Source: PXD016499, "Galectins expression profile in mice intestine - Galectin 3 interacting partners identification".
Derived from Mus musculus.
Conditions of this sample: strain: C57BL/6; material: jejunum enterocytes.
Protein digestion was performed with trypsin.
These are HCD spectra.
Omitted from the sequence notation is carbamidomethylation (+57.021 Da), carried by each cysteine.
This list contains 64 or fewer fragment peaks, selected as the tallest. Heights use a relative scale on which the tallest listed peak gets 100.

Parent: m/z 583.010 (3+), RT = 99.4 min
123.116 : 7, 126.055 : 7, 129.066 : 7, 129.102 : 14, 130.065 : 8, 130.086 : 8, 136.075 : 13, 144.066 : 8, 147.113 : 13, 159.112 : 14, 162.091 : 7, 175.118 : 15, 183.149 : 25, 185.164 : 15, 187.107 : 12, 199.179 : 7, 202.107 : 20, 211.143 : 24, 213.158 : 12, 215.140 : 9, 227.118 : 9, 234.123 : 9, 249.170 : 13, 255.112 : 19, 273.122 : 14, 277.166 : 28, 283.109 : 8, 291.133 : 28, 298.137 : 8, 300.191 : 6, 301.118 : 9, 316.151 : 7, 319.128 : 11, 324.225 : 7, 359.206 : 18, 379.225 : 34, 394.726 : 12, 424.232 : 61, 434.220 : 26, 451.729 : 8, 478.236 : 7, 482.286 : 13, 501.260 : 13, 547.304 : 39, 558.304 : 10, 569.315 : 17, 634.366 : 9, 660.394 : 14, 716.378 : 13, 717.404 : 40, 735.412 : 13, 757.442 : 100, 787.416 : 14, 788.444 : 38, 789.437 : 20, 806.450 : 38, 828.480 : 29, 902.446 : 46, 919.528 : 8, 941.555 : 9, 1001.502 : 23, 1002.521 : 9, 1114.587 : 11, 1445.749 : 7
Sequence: [Delta:H(2)C(2)]-IHFPITALAPIISAEK 90%
Modifications: an acetaldehyde adduct on the N-terminus | Backbone bonds with an ion: 11 of 15 | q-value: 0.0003 | Protein: Tubulin alpha chain-like 3 (Tubal3, Q3UX10) | Protein positions: 272-287 | Measured neutral mass: 1746.008 Da
Peak identities:
- 129.10: y1-H2O
- 130.07: y2-NH3 2+
- 130.09: y1-NH3
- 147.11: y1
- 183.15: int(PI-CO)
- 211.14: int(PI)
- 215.14: int(IT)
- 249.17: a2
- 277.17: b2
- 324.23: int(PII)
- 359.21: b6-H2O 2+
- 379.23: y7 2+
- 394.73: b7-H2O 2+
- 424.23: b3
- 434.22: y4
- 547.30: y5
- 634.37: b5
- 660.39: y6
- 717.40: b6-H2O
- 735.41: b6
- 757.44: y7
- 788.44: b7-H2O
- 806.45: b7
- 828.48: y8
- 919.53: b8
- 941.56: y9